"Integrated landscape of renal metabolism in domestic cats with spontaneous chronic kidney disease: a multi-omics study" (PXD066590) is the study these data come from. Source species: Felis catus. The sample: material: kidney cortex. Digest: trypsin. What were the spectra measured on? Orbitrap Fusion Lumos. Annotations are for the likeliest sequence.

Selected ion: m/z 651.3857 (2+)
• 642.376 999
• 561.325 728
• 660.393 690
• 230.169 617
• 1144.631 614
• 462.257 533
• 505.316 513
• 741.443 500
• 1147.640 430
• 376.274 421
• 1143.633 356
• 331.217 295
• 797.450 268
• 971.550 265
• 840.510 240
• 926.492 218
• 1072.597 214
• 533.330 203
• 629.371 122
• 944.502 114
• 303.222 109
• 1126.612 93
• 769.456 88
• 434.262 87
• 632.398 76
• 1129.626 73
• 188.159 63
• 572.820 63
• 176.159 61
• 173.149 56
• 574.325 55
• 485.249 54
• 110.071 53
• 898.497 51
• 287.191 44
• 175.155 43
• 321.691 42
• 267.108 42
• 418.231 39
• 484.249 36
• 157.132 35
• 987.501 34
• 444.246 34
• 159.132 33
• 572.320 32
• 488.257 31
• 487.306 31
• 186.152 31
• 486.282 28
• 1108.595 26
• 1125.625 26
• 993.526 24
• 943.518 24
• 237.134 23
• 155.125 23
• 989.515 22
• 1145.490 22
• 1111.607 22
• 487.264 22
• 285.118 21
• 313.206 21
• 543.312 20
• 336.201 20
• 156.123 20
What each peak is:
y3	642.376
b3	561.325
b4	660.393
cleaved tag	230.169
b2	462.257
y2	505.316
y4	741.443
y1	376.274
b1	331.217
b5	797.450
y6	971.550
y5	840.510
b6	926.492
a3	533.330
a1	303.222
a5	769.456
a2	434.262
a4	632.398
H immonium	110.071
a6	898.497
internal HE	267.108
b2-H2O	444.246
y2-H2O	487.306
y6++	486.282
internal VH	237.134
b3-H2O	543.312
internal VVH	336.201
Call: (tmt)-TMVVHEK(tmt)
Match confidence: 99%
Elemental formula: C52[13C]8H102N12[15N]2O15S
Theoretical neutral mass: 1300.7579 Da
Matched intensity: 70%
Cleavages seen: 6 of 6
Observed mass: 1300.757 Da
Residues the ladder does not order: none